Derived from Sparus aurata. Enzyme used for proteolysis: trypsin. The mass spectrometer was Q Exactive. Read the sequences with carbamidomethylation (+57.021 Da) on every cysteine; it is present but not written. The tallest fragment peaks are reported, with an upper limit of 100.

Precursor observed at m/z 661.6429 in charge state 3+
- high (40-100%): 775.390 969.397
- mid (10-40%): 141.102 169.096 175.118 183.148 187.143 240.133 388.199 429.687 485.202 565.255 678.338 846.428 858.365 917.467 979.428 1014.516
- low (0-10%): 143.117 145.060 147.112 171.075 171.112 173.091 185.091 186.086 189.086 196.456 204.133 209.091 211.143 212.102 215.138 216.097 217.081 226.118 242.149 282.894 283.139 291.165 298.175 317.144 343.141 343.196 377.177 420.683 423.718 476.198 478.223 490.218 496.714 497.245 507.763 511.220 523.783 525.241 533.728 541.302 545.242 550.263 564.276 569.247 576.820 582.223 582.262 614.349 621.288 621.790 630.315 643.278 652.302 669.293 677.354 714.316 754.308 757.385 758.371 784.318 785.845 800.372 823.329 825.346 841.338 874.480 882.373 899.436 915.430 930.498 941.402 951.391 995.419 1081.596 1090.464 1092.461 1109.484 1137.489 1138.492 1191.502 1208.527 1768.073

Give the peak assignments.
175.118,y1
377.177,y3
478.223,y4
565.255,y5
678.338,y6
775.390,y7
388.199,y7++
846.428,y8
423.718,y8++
917.467,y9
1014.516,y10
507.763,y10++
145.060,b2
216.097,b3
317.144,b4
525.241,b6
582.262,b7
669.293,b8
784.318,b9
841.338,b10
969.397,b11
485.202,b11++
533.728,b12++
1137.489,b13
569.247,b13++
1208.527,b14
757.385,y7-H2O
758.371,y7-NH3
823.329,b10-H2O
951.391,b11-H2O
476.198,b11-H2O++
1191.502,b14-NH3
497.245,a6
941.402,a11
141.102,PA-CO internal
169.096,PA internal
171.075,ST-H2O internal
173.091,AT internal
183.148,PI-CO internal
186.086,GQ internal
189.086,ST internal
211.143,PI internal
226.118,QP internal
240.133,PAA internal
283.139,GQP internal
298.175,PIS internal
1138.492,b13 isotope

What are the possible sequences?
SGATAHGSDGQPAAPISTSDR (0.99)

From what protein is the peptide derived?
ubiquitinyl hydrolase 1 (USP19, A0A671VAZ6), residues 358 to 378.

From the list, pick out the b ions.
b2, b3, b4, b6, b7, b8, b9, b10, b11, b12, b13 and b14.

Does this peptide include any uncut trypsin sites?
No missed sites.